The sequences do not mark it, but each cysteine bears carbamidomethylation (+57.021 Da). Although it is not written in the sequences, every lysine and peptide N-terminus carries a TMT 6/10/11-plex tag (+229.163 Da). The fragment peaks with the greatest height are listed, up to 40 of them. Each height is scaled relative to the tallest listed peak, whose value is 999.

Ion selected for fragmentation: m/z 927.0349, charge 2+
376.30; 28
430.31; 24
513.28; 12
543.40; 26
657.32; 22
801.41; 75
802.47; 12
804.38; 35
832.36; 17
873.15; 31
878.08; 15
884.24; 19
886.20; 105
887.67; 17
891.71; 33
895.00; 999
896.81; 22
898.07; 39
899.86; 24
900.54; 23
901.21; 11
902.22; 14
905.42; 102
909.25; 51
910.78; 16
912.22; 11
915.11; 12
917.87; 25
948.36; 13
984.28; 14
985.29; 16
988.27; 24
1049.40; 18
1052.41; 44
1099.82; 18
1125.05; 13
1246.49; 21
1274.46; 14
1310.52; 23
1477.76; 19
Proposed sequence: TVINFTM[Oxidation]PNTIK
P(correct): 0.99
Formula: C78[13C]8H143N17[15N]2O23S
Theoretical neutral mass: 1852.0534 Da
Error: +1.0 ppm
Explained intensity: 21%
Bonds covered: 7 of 11
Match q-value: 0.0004
Source protein: Probable ATP-dependent RNA helicase DDX27 (DDX27, Q96GQ7)
Location: 503-514
Species: Homo sapiens
Neutral mass: 1852.055 Da
Order not shown by the fragments: T1-V2, P8-I11
Peak annotations: {"376.30": "y1", "430.31": "b2", "543.40": "b3", "657.32": "b4", "801.41": "y5", "802.47": "y5 13C", "804.38": "b5", "905.42": "b6", "917.87": "precursor-H2O++", "1052.41": "b7", "1246.49": "b9-NH3", "1310.52": "y9"}

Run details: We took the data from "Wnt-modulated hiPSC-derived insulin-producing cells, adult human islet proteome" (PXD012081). Sample from Homo sapiens. Sample conditions: run type: fraction series; material: hiPSC-derived pancreatic endocrine cells and adult pancreatic islets (mixed in TMT pool); extract: basic pH reversed-phase peptide fraction. enzyme=trypsin. Fragment spectra were generated by CID and measured on Orbitrap Fusion. Expect fragment mass errors of up to 0.5 m/z.